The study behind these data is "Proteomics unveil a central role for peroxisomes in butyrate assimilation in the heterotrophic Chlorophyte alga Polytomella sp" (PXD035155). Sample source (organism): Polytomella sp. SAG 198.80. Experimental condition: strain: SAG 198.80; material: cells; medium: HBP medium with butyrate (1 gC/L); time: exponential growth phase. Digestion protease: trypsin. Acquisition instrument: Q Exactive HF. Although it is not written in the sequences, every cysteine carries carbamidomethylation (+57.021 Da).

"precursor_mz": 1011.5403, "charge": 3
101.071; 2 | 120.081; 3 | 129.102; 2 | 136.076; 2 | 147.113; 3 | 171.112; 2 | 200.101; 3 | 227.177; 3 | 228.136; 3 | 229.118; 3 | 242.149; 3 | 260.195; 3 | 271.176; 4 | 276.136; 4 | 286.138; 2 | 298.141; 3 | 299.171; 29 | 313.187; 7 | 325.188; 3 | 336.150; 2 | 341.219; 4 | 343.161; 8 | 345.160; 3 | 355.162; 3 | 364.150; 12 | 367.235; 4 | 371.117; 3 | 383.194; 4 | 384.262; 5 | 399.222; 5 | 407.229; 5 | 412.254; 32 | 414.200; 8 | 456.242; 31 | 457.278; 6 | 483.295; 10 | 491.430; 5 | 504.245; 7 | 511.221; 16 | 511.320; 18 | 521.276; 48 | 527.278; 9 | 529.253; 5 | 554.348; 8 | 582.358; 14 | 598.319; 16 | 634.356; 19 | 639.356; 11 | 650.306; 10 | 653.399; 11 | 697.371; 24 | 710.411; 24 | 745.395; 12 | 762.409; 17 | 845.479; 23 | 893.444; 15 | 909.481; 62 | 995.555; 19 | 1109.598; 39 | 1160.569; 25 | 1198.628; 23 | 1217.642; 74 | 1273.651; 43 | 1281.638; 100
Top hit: VAQLVAAGVDAIILDSSQGDSLFQINM(ox)IK
P(correct): 0.99
Close rivals: nothing close
Modified residues: oxidation on M27 | Formula: C133H222N34O44S | Monoisotopic mass: 3031.5900 Da | Share of listed intensity explained: 66% | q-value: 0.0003 | Protein match: Inosine-5'-monophosphate dehydrogenase (PPAR00522_LOCUS1861, A0A7S0UKQ8)
Ion assignments:
- y1, 147.113
- y2, 260.195
- y3, 407.229
- y4, 521.276
- y5, 634.356
- y6, 762.409
- y7, 909.481
- y9, 1109.598
- y11, 1281.638
- b2, 171.112
- b3, 299.171
- b4, 412.254
- b5, 511.320
- b6, 582.358
- b7, 653.399
- b8, 710.411
- b11, 995.555
- y1-H2O, 129.102
- y4-CH4SO, 457.278
- y4-NH3, 504.245
- y6-NH3, 745.395
- y7-CH4SO, 845.479
- y11-CH4SO, 1217.642
- a3, 271.176
- internal AQ, 200.101
- internal LD, 229.118
- internal QL, 242.149
- internal VDA, 286.138
- internal AQL, 313.187
- internal QLV, 341.219
- internal AGVD, 343.161
- internal VDAI, 399.222
- immonium Q, 101.071
- immonium F, 120.081